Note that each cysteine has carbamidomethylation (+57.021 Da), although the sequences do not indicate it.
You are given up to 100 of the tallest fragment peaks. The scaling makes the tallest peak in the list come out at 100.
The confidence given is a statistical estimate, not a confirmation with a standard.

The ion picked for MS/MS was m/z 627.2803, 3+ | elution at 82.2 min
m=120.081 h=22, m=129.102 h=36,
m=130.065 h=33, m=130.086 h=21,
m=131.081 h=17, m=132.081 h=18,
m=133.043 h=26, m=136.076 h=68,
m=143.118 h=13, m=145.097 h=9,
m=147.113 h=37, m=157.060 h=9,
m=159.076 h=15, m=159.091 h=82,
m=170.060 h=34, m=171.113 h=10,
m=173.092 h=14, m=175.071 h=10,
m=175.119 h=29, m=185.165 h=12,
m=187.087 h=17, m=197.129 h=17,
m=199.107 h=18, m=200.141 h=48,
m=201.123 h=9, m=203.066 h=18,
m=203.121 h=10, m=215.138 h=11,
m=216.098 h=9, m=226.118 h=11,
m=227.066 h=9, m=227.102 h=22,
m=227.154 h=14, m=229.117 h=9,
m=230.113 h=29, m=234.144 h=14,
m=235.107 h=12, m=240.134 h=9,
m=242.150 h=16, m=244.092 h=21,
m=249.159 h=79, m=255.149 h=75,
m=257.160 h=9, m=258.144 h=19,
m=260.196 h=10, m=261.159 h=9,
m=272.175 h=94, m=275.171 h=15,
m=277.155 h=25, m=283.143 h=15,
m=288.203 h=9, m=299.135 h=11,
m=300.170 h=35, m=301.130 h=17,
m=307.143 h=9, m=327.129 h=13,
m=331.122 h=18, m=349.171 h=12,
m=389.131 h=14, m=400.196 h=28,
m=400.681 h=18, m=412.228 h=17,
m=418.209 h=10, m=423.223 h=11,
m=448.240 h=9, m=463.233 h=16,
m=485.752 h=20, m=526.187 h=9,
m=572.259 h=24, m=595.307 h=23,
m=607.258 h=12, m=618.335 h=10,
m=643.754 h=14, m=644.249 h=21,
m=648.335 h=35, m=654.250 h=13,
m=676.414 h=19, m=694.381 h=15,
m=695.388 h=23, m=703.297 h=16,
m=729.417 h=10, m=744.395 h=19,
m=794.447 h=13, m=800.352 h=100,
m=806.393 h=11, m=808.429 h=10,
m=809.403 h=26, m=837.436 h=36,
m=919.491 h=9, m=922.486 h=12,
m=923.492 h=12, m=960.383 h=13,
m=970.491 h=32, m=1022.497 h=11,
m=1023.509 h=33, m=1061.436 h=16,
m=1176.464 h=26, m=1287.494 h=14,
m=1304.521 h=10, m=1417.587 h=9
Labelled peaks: y1-H2O 129.10, y1-NH3 130.09, imm C(cam) 133.04, imm Y 136.08, y1 147.11, imm W 159.09, y2-H2O 257.16, y2-NH3 258.14, a2 272.18, y2 275.17, b2 300.17, internal CPM 389.13, y6(2+) 400.68, y3 412.23, b3 463.23, internal PMCH 526.19, y4 572.26, y10-H2O(2+) 643.75, y10-NH3(2+) 644.25, internal PMCHQ 654.25, y5 703.30, y6 800.35, y7 960.38, y8 1061.44, y9 1176.46, y10-NH3 1287.49, y10 1304.52, y11 1417.59
Likeliest peptide: WLYIQDTCPMCHQK
Conf.: near certain, 99%
Also possible: none in contention
Formula: C82H122N22O23S3 | Monoisotopic mass: 1878.8215 Da | Precursor error: -1.3 ppm | Share of listed intensity explained: 38% | Bond coverage: 12 of 13 | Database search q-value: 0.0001 | From protein: E3 ubiquitin-protein ligase RNF139 (RNF139, Q8WU17) | Species: Homo sapiens

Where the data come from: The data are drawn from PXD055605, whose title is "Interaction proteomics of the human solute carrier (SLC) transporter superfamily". Sample source (organism): Homo sapiens. Enzyme used for proteolysis: trypsin. Spectra from Q Exactive, fragmentation method HCD.